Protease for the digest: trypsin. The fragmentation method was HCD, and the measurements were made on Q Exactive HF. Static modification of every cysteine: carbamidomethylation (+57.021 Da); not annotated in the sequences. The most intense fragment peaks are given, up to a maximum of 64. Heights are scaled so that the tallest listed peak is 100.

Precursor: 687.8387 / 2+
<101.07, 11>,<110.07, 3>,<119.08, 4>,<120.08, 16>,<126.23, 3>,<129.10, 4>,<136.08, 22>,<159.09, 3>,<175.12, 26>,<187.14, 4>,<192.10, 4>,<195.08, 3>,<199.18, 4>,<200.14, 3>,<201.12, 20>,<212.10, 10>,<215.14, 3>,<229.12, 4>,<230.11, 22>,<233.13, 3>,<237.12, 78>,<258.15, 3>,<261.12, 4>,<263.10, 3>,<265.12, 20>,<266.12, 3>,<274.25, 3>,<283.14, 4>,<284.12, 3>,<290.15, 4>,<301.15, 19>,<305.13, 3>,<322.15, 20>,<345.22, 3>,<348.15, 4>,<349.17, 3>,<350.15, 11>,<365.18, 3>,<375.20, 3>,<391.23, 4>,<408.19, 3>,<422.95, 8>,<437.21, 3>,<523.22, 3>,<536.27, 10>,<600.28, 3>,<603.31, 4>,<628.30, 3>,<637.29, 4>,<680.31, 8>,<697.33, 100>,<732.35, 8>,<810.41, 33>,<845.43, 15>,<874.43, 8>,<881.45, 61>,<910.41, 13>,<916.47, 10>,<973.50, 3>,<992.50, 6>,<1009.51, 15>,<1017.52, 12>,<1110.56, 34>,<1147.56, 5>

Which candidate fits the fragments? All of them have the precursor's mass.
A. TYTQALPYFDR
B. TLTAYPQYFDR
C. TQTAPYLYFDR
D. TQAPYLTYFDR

Best fit: A

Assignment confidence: very high
Annotated peaks: {"immonium Q": 101.07, "immonium F": 120.08, "immonium Y": 136.08, "y1+": 175.12, "internal TQ-H2O": 212.10, "internal TQ": 230.11, "internal PY-CO": 233.13, "a2+": 237.12, "internal PY": 261.12, "internal FD": 263.10, "b2+": 265.12, "internal TQA-H2O": 283.14, "y2+": 290.15, "internal TQA": 301.15, "b3-H2O+": 348.15, "y5++": 349.17, "internal PYF": 408.19, "y3+": 437.21, "internal PYFD": 523.22, "y4+": 600.28, "y10-H2O++": 628.30, "y5-NH3+": 680.31, "y5+": 697.33, "y6+": 810.41, "y7+": 881.45, "y8+": 1009.51, "y9+": 1110.56}